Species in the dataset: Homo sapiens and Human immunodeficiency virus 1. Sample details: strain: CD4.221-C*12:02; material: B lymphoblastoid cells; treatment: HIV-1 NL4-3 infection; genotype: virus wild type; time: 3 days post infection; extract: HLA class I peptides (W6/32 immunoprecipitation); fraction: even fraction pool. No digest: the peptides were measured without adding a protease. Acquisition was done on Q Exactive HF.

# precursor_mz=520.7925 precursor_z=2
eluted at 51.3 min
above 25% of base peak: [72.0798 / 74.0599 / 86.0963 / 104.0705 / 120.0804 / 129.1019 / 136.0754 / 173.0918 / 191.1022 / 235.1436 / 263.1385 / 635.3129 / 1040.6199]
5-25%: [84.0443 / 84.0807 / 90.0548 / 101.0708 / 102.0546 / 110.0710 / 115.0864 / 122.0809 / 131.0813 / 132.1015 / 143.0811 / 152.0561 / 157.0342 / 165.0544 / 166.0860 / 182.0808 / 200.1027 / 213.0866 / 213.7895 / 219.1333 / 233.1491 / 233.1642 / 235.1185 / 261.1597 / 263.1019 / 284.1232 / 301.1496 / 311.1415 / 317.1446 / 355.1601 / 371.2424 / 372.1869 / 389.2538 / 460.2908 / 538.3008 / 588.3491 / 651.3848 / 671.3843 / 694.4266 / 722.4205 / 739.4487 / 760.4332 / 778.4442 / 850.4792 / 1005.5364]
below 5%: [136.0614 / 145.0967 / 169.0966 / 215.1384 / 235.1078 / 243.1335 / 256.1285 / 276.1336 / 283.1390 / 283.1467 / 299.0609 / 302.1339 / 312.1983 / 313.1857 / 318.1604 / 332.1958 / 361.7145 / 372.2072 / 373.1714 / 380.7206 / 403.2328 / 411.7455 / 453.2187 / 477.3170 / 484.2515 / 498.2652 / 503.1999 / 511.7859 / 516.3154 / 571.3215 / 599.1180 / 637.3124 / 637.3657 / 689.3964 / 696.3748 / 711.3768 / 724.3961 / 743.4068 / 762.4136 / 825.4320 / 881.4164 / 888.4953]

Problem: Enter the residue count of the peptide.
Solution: A total of 9 residues.

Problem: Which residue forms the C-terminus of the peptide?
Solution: That is alanine (A).

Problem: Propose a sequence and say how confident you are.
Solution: YVKFLAQTA
Chance of being right: 99%

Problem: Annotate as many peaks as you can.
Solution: y1 = 90.05; y2 = 191.10; y7 = 778.44; b2 = 263.14; b4 = 538.30; b5 = 651.38; b6 = 722.42; b6++ = 361.71; b7 = 850.48; y2-H2O = 173.09; y3-H2O = 301.15; y3-NH3 = 302.13; y4-H2O = 372.19; y4-NH3 = 373.17; y7-H2O = 760.43; y7-H2O++ = 380.72; a2 = 235.14; a6 = 694.43; precursor-H2O++ = 511.79; int(AQ) = 200.10; int(FL-CO) = 233.16; int(FL) = 261.16; int(LAQ) = 313.19; int(FLA) = 332.20; int(KFL) = 389.25; int(KFLA) = 460.29; imm V = 72.08; imm T = 74.06; imm Q-NH3 = 84.04; imm K-NH3 = 84.08; imm L/I = 86.10; imm Q = 101.07; imm F = 120.08; imm Y = 136.08